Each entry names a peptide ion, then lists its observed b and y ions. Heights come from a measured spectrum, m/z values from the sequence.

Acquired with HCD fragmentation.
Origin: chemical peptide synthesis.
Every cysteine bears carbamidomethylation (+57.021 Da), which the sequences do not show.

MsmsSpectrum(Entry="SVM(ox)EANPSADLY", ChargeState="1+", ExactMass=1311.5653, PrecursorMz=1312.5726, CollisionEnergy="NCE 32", mz=[665.314,534.223,334.143,463.186,648.266,295.165,832.351,187.108,779.357,745.319,481.229,903.388,1131.499,410.192,182.081,1018.415], intensity=[999,405,383,340,169,77,69,65,57,55,41,41,27,22,19,17], assignment=["y6","b5","b3","b4","b6","y2","b8","b2","y7","b7","y4","b9","b11","y3","y1","b10"])

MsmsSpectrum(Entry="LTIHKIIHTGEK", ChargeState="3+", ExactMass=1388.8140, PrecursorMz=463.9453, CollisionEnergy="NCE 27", mz=[531.806,588.348,638.872,215.139,434.225,463.277,147.113,797.452,571.283,925.547,622.362,684.367,286.145,706.461,478.806,593.377,333.177,342.687,465.282,557.840,353.734,410.276,529.329,399.229], intensity=[999,769,754,377,253,227,222,203,195,193,187,157,136,94,86,75,65,56,32,31,28,28,27,24], assignment=["y9²⁺","y10²⁺","y11²⁺","b2","y4","y8²⁺","y1","y7","y5","y8","b11²⁺","y6","y5²⁺","b6","b8²⁺","b5","y3","y6²⁺","b4","b10²⁺","b6²⁺","b7²⁺","b9²⁺","y7²⁺"])

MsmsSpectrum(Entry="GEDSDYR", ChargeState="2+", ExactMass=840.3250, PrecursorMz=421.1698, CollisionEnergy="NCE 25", mz=[655.268,338.182,187.071,540.241,175.119,302.098,453.209], intensity=[999,429,344,245,102,61,60], assignment=["y5","y2","b2","y4","y1","b3","y3"])

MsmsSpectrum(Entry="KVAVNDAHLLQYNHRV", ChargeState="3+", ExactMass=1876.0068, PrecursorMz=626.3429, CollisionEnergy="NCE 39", mz=[929.495,816.411,1042.579,688.353,418.225,698.383,525.289,1179.638,825.429,274.187,118.086,411.246,590.323,740.376,835.442,625.841,228.171,627.346,1250.675,299.208,789.910,474.767], intensity=[999,661,604,541,286,278,233,228,212,210,205,204,189,141,135,133,117,103,76,67,54,39], assignment=["y7","y6","y8","y5","b8²⁺","b7","y4","y9","y14²⁺","y2","y1","y3","y9²⁺","y12²⁺","b8","y10²⁺","b2","b6","y10","b3","y13²⁺","b9²⁺"])

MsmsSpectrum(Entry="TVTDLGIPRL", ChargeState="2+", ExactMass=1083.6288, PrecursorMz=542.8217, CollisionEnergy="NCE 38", mz=[884.520,668.445,555.361,201.123,385.256,783.472,498.340,302.171,417.198,132.102,288.203,983.588,477.274], intensity=[999,975,959,511,393,321,82,50,47,36,20,15,11], assignment=["y8","y6","y5","b2","y3","y7","y4","b3","b4","y1","y2","y9","b9²⁺"])

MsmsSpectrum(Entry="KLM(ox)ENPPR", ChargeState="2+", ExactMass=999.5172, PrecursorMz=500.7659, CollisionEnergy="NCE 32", mz=[369.224,175.119,759.345,872.429,483.267,612.310,272.172,242.186,518.264,436.718], intensity=[999,944,911,841,748,631,261,250,139,133], assignment=["y3","y1","y6","y7","y4","y5","y2","b2","b4","y7²⁺"])

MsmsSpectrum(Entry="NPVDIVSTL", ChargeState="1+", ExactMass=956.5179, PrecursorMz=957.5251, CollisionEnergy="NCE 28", mz=[426.198,539.282,638.351,311.171,212.103,725.383,843.482,826.430,320.182,233.150,532.334,419.250,647.361], intensity=[999,902,469,245,104,99,29,26,18,12,11,11,9], assignment=["b4","b5","b6","b3","b2","b7","y8","b8","y3","y2","y5","y4","y6"])

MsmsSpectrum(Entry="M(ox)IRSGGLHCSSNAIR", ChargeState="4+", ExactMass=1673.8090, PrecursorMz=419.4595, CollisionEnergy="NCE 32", mz=[175.119,359.240,288.203,473.283,647.347,560.315,731.387,807.378,434.727,514.742,504.260,472.237,868.446,558.258,404.193,586.285], intensity=[999,904,843,720,636,624,448,343,203,99,89,85,79,72,64,63], assignment=["y1","y3","y2","y4","y6","y5","b7","y7","b8²⁺","b9²⁺","b4","y13³⁺","b8","b10²⁺","y7²⁺","y11²⁺"])

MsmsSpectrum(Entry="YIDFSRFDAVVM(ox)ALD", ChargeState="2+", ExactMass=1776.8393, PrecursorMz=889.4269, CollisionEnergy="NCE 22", mz=[766.366,730.848,1214.584,1313.652,465.201,822.908,564.270,1115.516,657.330,1460.688,1044.479,734.375,1531.725,247.129,318.166,607.796,392.182], intensity=[999,563,481,354,302,290,204,113,110,87,68,61,56,54,51,48,37], assignment=["b13²⁺","b12²⁺","b10","b11","y4","b14²⁺","y5","b9","b11²⁺","b12","b8","y7","b13","y2","y3","b10²⁺","b3"])

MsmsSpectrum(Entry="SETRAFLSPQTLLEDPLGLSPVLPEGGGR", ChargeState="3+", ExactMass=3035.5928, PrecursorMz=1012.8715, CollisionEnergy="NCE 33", mz=[572.279,881.484,968.516,892.452,1348.758,893.455,1138.621,805.420,346.183,685.363,609.809,1688.849,1081.600,175.119,674.883,1331.695,441.246,1117.564,1573.822,1251.706,692.336,1463.785,784.431,666.351,1592.828,1444.779,1218.611,474.231,475.226,559.285,787.415,722.893,545.268,484.762,286.643,289.162,495.256,217.082,446.730,232.140], intensity=[999,864,594,428,298,292,280,275,222,207,199,146,123,109,108,90,88,83,79,76,74,73,64,63,61,55,52,49,45,44,40,40,38,34,32,29,25,20,20,19], assignment=["y6","y9","y10","b8","y14","b16²⁺","y12","b7","y4","y7","b11²⁺","b15","y11","y1","y14²⁺","b12","y9²⁺","b10","b14","y13","b6","y15","y8","b12²⁺","y16","b13","b11","b4","y5","b10²⁺","b14²⁺","b13²⁺","b5","y10²⁺","y6²⁺","y3","b9²⁺","b2","b8²⁺","y2"])